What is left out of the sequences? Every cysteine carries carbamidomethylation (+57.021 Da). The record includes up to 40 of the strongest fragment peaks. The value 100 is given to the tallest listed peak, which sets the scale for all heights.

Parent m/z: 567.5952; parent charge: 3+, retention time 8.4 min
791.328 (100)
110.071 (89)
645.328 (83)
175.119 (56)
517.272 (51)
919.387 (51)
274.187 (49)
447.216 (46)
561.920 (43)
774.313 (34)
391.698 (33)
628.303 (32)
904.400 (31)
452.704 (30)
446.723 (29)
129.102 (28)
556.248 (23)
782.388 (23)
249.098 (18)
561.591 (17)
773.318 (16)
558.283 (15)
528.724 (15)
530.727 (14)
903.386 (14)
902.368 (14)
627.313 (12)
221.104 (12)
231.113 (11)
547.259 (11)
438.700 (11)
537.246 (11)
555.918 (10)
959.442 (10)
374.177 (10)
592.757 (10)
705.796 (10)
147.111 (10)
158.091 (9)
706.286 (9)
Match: QFRDEDQHQNEVR, 99%
Molecular formula: C69H105N25O26
Calculated monoisotopic mass: 1699.7663 Da
Matched intensity: 72%
Bonds covered: 7 of 12
Source protein: Trichohyalin (TCHH, A0A3Q1LZM5)
Residues: 634-646
Taxon: Bos taurus
Measured neutral mass: 1699.764 Da
Stretches of unproven order: Q1-D4, E5-D6, N10-E11
Fragment ions:
H immonium	110.07
y1-NH3+	158.09
y1+	175.12
y2+	274.19
y6++	391.70
y7-H2O++	446.72
y7-NH3++	447.22
y4+	517.27
b8++	528.72
b4+	547.26
parent-H2O+++	561.59
parent-NH3+++	561.92
b9++	592.76
y5-H2O+	627.31
y5-NH3+	628.30
y5+	645.33
b6-H2O+	773.32
y6+	782.39
b6+	791.33
b7-NH3+	902.37
b7+	919.39

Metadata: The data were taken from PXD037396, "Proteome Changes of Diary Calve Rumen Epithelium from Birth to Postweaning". Sample species: Bos taurus. Sample conditions: strain: Holstein; material: rumen epithelium. Cleavage enzyme: trypsin. These are HCD spectra acquired on Q Exactive HF.